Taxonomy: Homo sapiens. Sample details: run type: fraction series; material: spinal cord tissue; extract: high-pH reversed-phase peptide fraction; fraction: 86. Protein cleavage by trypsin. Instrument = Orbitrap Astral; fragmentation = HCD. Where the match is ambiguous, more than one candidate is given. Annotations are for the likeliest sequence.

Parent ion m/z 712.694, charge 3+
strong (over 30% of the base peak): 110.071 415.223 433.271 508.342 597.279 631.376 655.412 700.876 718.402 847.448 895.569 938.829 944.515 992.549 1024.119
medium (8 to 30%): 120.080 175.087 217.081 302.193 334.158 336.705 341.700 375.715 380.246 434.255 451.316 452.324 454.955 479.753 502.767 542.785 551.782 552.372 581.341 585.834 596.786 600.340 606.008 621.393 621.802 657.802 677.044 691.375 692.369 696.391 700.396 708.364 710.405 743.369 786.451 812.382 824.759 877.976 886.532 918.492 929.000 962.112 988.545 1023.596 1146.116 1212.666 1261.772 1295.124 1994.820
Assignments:
m/z 451.316: y1 +K(tmtpro)
m/z 508.342: y2 +G
m/z 655.412: y3 +F
m/z 786.451: y4 +M
m/z 944.515: y6 +SA
m/z 433.271: b1 +(tmtpro)-Q
m/z 631.376: b3 +PT
m/z 718.402: b4 +S
m/z 847.448: b5 +E
m/z 918.492: b6 +A
m/z 700.396: b4-H2O
m/z 120.080: immonium F
Call: (tmtpro)-QPTSEANC(cam)SAMFGK(tmtpro)
P(correct): 0.99
Alternatives: none
Chemical formula: C78[13C]14H148N20[15N]4O29S2
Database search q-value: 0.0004
Source protein: Sister chromatid cohesion protein PDS5 homolog A (PDS5A, Q29RF7)
Observed mass: 2135.060 Da
Residues whose order the peaks leave open: P2-T3, N7-C8, S9-A10